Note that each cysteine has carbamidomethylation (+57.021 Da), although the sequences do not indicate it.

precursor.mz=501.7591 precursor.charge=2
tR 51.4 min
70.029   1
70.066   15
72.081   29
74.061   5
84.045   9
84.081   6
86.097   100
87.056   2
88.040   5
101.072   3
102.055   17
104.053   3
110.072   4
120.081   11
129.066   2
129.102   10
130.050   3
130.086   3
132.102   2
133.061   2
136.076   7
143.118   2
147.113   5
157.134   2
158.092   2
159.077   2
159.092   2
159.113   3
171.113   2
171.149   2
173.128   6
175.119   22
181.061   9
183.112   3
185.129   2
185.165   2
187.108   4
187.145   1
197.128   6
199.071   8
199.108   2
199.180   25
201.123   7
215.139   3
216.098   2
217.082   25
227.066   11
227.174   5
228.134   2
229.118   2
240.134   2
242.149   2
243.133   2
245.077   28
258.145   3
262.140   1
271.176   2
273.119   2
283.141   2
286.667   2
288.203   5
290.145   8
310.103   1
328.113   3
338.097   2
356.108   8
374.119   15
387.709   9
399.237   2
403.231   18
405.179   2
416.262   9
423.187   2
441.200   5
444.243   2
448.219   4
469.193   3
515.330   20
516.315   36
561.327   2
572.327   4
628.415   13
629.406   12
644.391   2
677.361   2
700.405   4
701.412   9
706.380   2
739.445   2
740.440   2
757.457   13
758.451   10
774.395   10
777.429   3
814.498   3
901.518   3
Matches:
1. EDEILLDR, 99%
Elemental formula: C42H71N11O17
Monoisotopic mass: 1001.5029 Da
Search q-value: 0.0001
Organism: Giardia intestinalis
Assignments:
- immonium E-H2O, 84.05
- immonium L/I, 86.10
- immonium D, 88.04
- a1, 102.06
- y1-NH3, 158.09
- y1, 175.12
- int. IL-CO, 199.18
- int. LD-CO, 201.12
- int. EI-CO, 215.14
- a2, 217.08
- b2-H2O, 227.07
- int. IL, 227.17
- int. LD, 229.12
- int. EI, 243.13
- b2, 245.08
- y2-NH3, 273.12
- y2, 290.15
- b3-H2O, 356.11
- b3, 374.12
- y3, 403.23
- b4-H2O, 469.19
- y4, 516.32
- y5, 629.41
- y6-H2O, 740.44

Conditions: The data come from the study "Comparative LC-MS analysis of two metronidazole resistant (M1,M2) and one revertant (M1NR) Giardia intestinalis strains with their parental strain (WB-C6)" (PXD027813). Organism of origin: Giardia lamblia ATCC 50803. Recorded for this sample: material: trophozoite cells; medium: TYI-S-33; strain: WB-C6; genotype: parental, metronidazole sensitive. Digestion protease: trypsin. Fragmentation: HCD; instrument: Q Exactive Plus.